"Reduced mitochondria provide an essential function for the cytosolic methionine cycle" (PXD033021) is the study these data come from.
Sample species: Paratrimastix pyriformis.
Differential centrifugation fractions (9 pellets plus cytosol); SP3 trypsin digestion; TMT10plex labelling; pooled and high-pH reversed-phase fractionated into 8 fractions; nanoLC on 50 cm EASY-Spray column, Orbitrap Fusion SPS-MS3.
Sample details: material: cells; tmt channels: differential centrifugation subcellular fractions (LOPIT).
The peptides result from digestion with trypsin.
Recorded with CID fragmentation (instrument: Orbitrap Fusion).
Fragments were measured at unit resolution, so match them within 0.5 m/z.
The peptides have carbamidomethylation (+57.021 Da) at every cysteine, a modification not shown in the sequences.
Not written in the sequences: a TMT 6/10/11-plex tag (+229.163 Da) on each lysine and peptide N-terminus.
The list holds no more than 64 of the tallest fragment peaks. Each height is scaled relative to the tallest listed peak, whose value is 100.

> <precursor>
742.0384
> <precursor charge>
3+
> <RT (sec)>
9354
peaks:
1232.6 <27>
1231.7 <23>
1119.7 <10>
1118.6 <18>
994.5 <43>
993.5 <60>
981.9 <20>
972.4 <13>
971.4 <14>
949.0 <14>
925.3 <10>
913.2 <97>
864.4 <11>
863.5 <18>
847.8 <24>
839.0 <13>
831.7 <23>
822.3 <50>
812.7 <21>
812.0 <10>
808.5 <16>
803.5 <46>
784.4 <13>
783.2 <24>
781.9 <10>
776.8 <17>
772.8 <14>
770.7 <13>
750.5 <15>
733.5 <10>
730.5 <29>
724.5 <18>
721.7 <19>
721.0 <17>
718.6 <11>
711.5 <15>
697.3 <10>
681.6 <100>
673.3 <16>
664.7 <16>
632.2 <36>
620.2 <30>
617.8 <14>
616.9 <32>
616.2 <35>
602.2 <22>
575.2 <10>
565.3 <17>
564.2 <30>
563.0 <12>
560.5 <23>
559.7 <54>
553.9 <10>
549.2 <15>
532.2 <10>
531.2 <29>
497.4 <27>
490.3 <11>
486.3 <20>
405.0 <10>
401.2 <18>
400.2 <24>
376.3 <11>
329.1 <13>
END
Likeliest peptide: GAYGTEYFLPLYGYHPF
Probability: 99%
Theoretical neutral mass: 2223.0880 Da | Precursor error: +2.4 ppm | Intensity explained: 39% | Precursor neutral mass: 2223.093 Da | Peptide ends: one end was not made by the enzyme
Interpreted peaks: {"y3": 400.2, "y5": 620.2, "y6": 783.2, "y8": 993.5, "y8^2": 497.4, "y9^2": 553.9, "b6": 808.5, "b7": 971.4, "b8": 1118.6, "b8^2": 559.7, "b9": 1231.7, "b9^2": 616.2, "b11^2": 721.7, "b13^2": 831.7, "b14^2": 913.2, "y5-H2O": 602.2, "y6+i": 784.4, "y8+i": 994.5, "b8+i": 1119.7}